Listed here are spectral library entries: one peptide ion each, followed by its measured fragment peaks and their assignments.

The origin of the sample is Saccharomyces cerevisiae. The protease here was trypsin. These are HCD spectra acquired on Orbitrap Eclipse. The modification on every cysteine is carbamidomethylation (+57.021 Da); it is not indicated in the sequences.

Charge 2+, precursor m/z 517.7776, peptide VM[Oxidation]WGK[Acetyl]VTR
103.123	4	?
110.071	1	?
120.081	1	?
126.092	5	immonium K(ac)-NH3
129.102	100	?
129.107	2	?
136.076	1	?
145.098	10	?
155.118	3	?
159.092	2	immonium W
159.101	1	?
166.087	31	?
173.093	4	?
174.161	60	?
175.119	6	y1+
181.570	1	?
183.113	4	b2-CH4SO+
185.129	2	?
201.088	1	?
230.085	4	?
231.062	1	?
243.134	2	?
247.112	10	b2+
253.144	1	?
269.137	2	?
276.168	3	y2+
281.140	1	?
299.217	1	?
306.128	2	?
308.187	1	?
326.197	2	?
327.145	2	?
334.123	1	?
336.182	2	?
354.192	49	?
372.203	9	?
375.236	3	y3+
384.203	1	?
386.212	3	y6-NH3++
390.214	3	?
394.726	1	y6++
402.213	3	?
403.148	1	?
414.215	2	internal-WGK[Acetyl]
427.731	3	?
429.261	6	?
436.244	4	y7-CH4SO++
443.262	2	?
447.271	56	?
458.273	1	?
468.243	4	y7++
473.250	2	?
474.268	1	?
485.778	9	precursor-CH4SO++
500.298	1	?
545.342	3	y4+
602.364	23	y5+
631.378	1	?
771.417	2	y6-NH3+
787.397	2	?
788.442	55	y6+
863.447	2	?
871.479	3	y7-CH4SO+
935.478	3	y7+
Conf.: 99%

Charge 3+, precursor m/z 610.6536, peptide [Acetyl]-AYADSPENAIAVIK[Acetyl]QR
171.113	5	internal-AV
171.149	5	?
175.119	7	y1+
181.559	3	?
181.569	18	?
199.108	4	internal-PE-CO
199.181	6	?
207.113	4	internal-YA-CO
227.104	6	internal-PE
229.119	3	?
235.108	5	internal-YA
268.166	4	?
277.119	32	b2+
284.198	3	internal-IK[Acetyl]
286.141	4	?
293.688	3	y4++
299.173	5	internal-K[Acetyl]Q
300.157	15	?
303.178	8	y2+
323.146	5	?
341.146	9	internal-PEN
348.156	11	b3+
350.135	15	internal-YAD
355.071	12	?
371.230	4	?
398.241	4	?
412.184	16	internal-PENA
416.262	3	?
454.975	5	?
456.258	3	y3-NH3+
473.284	31	y3+
480.247	4	?
482.189	3	?
499.216	8	?
515.331	4	?
525.269	4	internal-PENAI
584.314	7	?
586.369	48	y4+
596.233	3	?
596.304	4	internal-PENAIA
597.218	5	?
614.243	10	?
616.379	8	?
640.871	6	y11++
685.279	5	?
685.437	42	y5+
739.448	3	y6-NH3+
756.473	100	y6+
777.308	6	?
798.364	4	?
823.448	45	?
831.326	4	?
839.477	4	?
843.506	7	?
848.344	8	?
869.557	31	y7+
934.497	3	?
940.594	9	y8+
943.379	4	b9-H2O+
961.392	9	b9+
1023.552	6	?
1054.638	17	y9+
1108.583	5	?
1183.680	5	y10+
Conf.: 99%

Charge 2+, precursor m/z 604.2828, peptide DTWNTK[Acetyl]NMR
110.071	3	?
120.081	5	?
126.092	21	immonium K(ac)-NH3
129.103	5	?
130.065	5	?
132.081	4	?
136.076	7	?
144.066	11	?
159.077	6	?
159.092	92	immonium W
170.061	5	?
174.161	6	?
175.120	21	y1+
181.563	7	?
186.088	4	?
187.087	6	?
188.140	4	?
189.088	19	a2+
199.072	4	b2-H2O+
217.083	8	b2+
250.119	12	?
260.140	4	internal-TW-CO
284.104	10	?
288.136	4	internal-TW
290.147	7	?
299.173	4	?
301.131	7	internal-WN
306.161	8	y2+
357.157	7	?
385.152	9	b3-H2O+
389.216	5	?
420.204	17	y3+
456.261	4	?
478.725	8	?
479.220	13	?
487.238	4	y7-H2O++
487.731	13	y7-NH3++
502.300	4	?
579.766	4	?
590.310	27	y4+
607.269	4	?
664.819	7	?
672.406	5	?
673.346	4	y5-H2O+
673.409	5	?
691.357	50	y5+
721.313	9	?
738.353	7	?
787.390	15	y6-H2O+
788.375	29	y6-NH3+
800.464	6	?
801.467	12	?
805.400	100	y6+
816.369	4	?
834.396	4	?
835.399	5	?
908.430	7	?
912.501	5	?
928.521	5	?
929.526	16	?
974.456	11	y7-NH3+
991.480	35	y7+
1102.569	4	?
1158.523	3	?
Conf.: 99%

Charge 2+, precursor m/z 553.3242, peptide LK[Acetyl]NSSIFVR
110.071	5	?
120.081	6	immonium F
126.091	81	immonium K(ac)-NH3
129.102	5	?
131.118	4	?
136.076	5	?
143.118	5	immonium K(ac)
171.113	4	?
175.119	20	y1+
181.563	12	?
188.140	5	?
228.135	6	?
235.108	8	?
242.151	6	?
258.145	7	?
263.103	7	?
267.171	4	b2-NH3+
282.146	6	?
284.198	22	b2+
285.157	6	?
341.219	8	?
345.225	5	?
390.200	13	?
398.241	4	b3+
405.214	5	?
408.211	9	?
416.227	4	?
418.195	15	?
421.256	7	y3+
436.206	37	?
442.273	4	?
454.217	21	?
454.974	54	?
455.751	6	?
458.310	10	?
464.200	20	?
464.969	17	?
465.955	8	?
471.185	11	?
473.190	9	?
479.979	18	?
482.211	87	?
490.960	20	?
496.781	5	y8++
496.986	7	?
506.980	5	?
534.341	5	y4+
621.373	10	y5+
628.416	9	?
630.358	4	?
631.317	12	?
657.408	4	?
658.408	5	?
708.405	26	y6+
714.898	16	?
744.402	12	?
772.434	6	?
773.435	8	?
805.426	9	y7-NH3+
822.449	100	y7+
843.469	5	?
910.494	8	?
992.554	12	y8+
1003.524	6	?
Conf.: 99%